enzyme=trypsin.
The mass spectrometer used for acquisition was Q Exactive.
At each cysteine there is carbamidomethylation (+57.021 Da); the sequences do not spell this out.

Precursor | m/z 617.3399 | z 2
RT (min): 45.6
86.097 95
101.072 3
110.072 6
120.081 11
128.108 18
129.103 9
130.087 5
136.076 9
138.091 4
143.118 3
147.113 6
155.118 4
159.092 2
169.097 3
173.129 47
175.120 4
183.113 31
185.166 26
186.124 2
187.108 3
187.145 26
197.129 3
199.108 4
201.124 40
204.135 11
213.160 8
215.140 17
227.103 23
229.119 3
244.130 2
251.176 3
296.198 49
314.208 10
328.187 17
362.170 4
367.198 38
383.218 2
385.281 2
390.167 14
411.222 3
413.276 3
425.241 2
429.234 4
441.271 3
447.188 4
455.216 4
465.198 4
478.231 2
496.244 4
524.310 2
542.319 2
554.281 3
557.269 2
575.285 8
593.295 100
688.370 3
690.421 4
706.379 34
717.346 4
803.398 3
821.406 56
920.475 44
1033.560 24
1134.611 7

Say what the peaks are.
147.113 y(1)
204.135 y(2)
367.198 y(3)
496.244 y(4)
593.295 y(5)
706.379 y(6)
821.406 y(7)
920.475 y(8)
1033.560 y(9)
1134.611 y(10)
201.124 b(2)
314.208 b(3)
413.276 b(4)
129.103 y(1)-H2O
130.087 y(1)-NH3
186.124 y(2)-H2O
187.108 y(2)-NH3
478.231 y(4)-H2O
575.285 y(5)-H2O
688.370 y(6)-H2O
803.398 y(7)-H2O
183.113 b(2)-H2O
296.198 b(3)-H2O
173.129 a(2)
385.281 a(4)
185.166 internal LV-CO
187.145 internal TL-CO
197.129 internal TL-H2O
199.108 internal PE-CO
213.160 internal LV
215.140 internal TL
227.103 internal PE
229.119 internal DL
328.187 internal LVD
390.167 internal PEY
425.241 internal VDLP
429.234 internal TLVD
441.271 internal LVDL
447.188 internal PEYG
455.216 internal DLPE
86.097 imm(L/I)
136.076 imm(Y)

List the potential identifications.
VTLVDLPEYGK, very strong, 99%

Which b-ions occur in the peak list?
b2, b3 and b4.

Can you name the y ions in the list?
y1, y2, y3, y4, y5, y6, y7, y8, y9 and y10.